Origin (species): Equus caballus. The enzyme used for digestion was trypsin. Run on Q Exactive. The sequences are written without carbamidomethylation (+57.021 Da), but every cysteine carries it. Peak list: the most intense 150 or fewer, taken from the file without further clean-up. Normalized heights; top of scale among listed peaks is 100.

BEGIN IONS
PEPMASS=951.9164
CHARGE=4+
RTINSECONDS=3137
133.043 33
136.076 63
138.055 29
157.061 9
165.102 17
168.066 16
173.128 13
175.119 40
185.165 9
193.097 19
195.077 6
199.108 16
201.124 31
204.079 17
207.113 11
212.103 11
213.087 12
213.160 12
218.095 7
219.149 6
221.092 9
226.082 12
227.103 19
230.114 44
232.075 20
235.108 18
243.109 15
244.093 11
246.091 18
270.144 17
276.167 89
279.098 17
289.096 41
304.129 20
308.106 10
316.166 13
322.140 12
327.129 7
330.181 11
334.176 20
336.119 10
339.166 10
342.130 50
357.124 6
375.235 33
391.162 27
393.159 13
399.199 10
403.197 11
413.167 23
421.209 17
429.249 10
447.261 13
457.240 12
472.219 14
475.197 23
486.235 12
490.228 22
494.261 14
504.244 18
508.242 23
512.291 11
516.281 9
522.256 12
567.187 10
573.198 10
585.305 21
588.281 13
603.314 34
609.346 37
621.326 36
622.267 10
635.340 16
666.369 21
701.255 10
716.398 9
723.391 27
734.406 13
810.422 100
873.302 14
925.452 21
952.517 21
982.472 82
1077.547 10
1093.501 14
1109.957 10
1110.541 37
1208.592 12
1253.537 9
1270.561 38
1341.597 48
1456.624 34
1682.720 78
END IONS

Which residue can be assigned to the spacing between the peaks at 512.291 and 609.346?
Peak-to-peak difference 97.055; matches proline (P), residue mass 97.053.

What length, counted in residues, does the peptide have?
Residue count: 35.

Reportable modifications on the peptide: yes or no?
None to report.

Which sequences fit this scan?
LSSSFVITQNMFCAGYDSNPEDACQGDSGGPHVTR 0.99

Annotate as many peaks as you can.
y8 810.42, y2 276.17, y10 982.47, y16 1682.72, immonium Y 136.08, internal-PED 342.13, y13 1341.60, internal-TQ 230.11, internal-CQ 289.10, y1 175.12, y12 1270.56, y5 609.35, b6 621.33, y14 1456.62, b6-H2O 603.31, immonium C(cam) 133.04, y3 375.24, b2 201.12, y7 723.39, internal-PEDA 413.17, internal-TQNM 475.20, y6 666.37, y9 925.45, internal-SFV 334.18, internal-CA 232.08, internal-SSF-H2O 304.13, internal-GY-CO 193.10, internal-PE 227.10, b5-H2O 504.24, internal-NM 246.09, internal-SF 235.11, internal-SSFV 421.21, internal-CA-CO 204.08, internal-YD 279.10, b3-H2O 270.14, internal-PE-CO 199.11, internal-QN 243.11, y11-NH3 1093.50, a5 494.26, b7 734.41, internal-SFVI 447.26, internal-SFV-H2O 316.17, internal-NMF 393.16, a2 173.13, internal-SSF 322.14, internal-ITQN 457.24, internal-VI 213.16, b5 522.26, b11 1208.59, internal-NP 212.10, internal-SF-CO 207.11, y4 512.29, internal-GYD 336.12, internal-PEDACQ 701.26, y21^2 1109.96, internal-PEDAC 573.20, internal-FC 308.11, internal-VI-CO 185.17, y12-NH3 1253.54, internal-GY 221.09, b7-H2O 716.40, internal-NM-CO 218.10

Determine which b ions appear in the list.
b2, b5, b6, b7 and b11.

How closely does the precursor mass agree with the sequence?
The theoretical m/z is 951.9135, which gives an error of +3.0 ppm.